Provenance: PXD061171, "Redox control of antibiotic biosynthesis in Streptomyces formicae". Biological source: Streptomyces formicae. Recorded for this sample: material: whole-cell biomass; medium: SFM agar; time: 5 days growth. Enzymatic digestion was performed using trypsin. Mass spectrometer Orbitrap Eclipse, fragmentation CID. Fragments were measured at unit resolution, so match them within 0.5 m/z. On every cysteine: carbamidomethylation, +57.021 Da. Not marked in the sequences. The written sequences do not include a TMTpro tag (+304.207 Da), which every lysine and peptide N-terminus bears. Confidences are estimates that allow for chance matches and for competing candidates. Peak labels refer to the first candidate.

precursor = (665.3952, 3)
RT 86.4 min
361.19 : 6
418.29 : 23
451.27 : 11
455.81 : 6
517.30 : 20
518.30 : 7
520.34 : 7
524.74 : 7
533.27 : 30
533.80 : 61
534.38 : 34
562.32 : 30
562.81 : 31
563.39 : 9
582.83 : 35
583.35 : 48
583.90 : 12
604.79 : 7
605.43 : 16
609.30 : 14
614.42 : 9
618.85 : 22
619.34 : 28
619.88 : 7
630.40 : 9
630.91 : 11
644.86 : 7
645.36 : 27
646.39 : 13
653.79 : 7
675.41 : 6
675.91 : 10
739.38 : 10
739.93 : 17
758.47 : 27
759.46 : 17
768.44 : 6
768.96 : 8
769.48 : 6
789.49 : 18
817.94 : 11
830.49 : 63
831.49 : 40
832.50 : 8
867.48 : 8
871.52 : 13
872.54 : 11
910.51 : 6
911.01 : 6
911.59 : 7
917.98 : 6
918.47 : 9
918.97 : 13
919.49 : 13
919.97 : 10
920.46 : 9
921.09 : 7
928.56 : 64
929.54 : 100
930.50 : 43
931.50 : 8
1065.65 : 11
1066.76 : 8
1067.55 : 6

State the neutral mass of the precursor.
By the relation M = (m/z − 1.00728) × 3, M is 1993.164 Da.

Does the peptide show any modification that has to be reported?
No modifications to list.

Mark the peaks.
- y(3), 361.19
- b(1), 418.29
- y(9)-H2O++, 455.81
- y(5), 517.30
- y(5) isotope, 518.30
- y(10)++, 533.27
- b(8)++, 562.81
- y(11)++, 582.83
- b(3), 614.42
- b(9)++, 619.34
- y(6), 645.36
- y(6) isotope, 646.39
- b(10)++, 675.41
- b(11)++, 739.93
- y(7), 758.47
- y(7) isotope, 759.46
- b(13)++, 817.94
- b(5), 830.49
- b(5) isotope, 831.49
- y(8), 871.52
- y(9), 928.56
- b(6), 929.54
- b(6) isotope, 930.50
- y(10), 1065.65

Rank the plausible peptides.
LPVTDVHGLLQGVVSR
How sure: 0.99

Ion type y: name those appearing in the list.
y3, y5, y6, y7, y8, y9, y10 and y11.

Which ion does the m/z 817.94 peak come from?
m/z 817.94 = b(13)++; the first 13 residues (LPVTDVHGLLQGV), charge 2+.

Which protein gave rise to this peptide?
Inosine-5'-monophosphate dehydrogenase (KY5_7548, A0A291QM24), residues 121 to 136.